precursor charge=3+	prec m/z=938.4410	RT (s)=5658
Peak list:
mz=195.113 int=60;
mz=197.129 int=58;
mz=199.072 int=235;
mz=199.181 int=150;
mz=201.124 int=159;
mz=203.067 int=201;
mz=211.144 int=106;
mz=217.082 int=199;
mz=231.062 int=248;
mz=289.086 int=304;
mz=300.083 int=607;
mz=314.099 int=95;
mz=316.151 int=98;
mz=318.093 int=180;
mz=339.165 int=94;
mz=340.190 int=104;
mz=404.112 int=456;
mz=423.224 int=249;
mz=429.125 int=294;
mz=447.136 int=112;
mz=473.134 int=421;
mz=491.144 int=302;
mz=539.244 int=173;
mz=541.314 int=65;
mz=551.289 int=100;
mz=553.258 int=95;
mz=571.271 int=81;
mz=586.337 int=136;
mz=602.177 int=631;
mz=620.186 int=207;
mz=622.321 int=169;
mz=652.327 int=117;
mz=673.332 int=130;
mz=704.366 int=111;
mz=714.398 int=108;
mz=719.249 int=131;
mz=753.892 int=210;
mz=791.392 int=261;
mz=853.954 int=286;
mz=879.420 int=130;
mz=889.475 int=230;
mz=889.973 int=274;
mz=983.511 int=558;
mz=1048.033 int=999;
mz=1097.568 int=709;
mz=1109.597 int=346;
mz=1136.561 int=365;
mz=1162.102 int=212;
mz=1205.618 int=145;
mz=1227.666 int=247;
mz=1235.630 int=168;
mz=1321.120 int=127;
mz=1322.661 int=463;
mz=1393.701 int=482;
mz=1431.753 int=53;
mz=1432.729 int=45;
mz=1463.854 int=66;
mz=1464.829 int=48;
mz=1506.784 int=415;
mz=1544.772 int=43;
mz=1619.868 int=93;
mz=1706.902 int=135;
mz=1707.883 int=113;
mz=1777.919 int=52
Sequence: [Acetyl]-MDDSEVESTASILASVKEQEAQFEK - very high
Modifications: acetylation on the N-terminus
Molecular formula: C118H189N29O48S
Precursor error: +1.8 ppm
Explained intensity: 73%
Bond coverage: 18 of 24
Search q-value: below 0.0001
Measured neutral mass: 2812.301 Da
Peak identities:
199.07: SE-H2O internal
201.12: SI internal
203.07: DS internal
217.08: SE internal
231.06: DD internal
289.09: b2
300.08: DDS-H2O internal
316.15: SEV internal
318.09: DDS internal
404.11: b3
423.22: y3
447.14: DDSE internal
473.13: b4-H2O
491.14: b4
551.29: y4
602.18: b5-H2O
620.19: b5
622.32: y5
753.89: y13(2+)
853.95: y15(2+)
879.42: y7
889.48: y16(2+)
889.97: y16(2+) iso1
983.51: y18(2+)
1048.03: y19(2+)
1097.57: y20(2+)
1136.56: y9
1235.63: y10
1322.66: y11
1393.70: y12
1506.78: y13
1619.87: y14
1706.90: y15

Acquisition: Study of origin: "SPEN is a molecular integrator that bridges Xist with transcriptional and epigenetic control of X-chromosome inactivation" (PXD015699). The sample originates from Mus musculus. Sample conditions: material: nuclear extract; extract: GFP-trap immunoprecipitate. The protease here was trypsin. The instrument in this experiment was Q Exactive HF-X; ions were fragmented by HCD.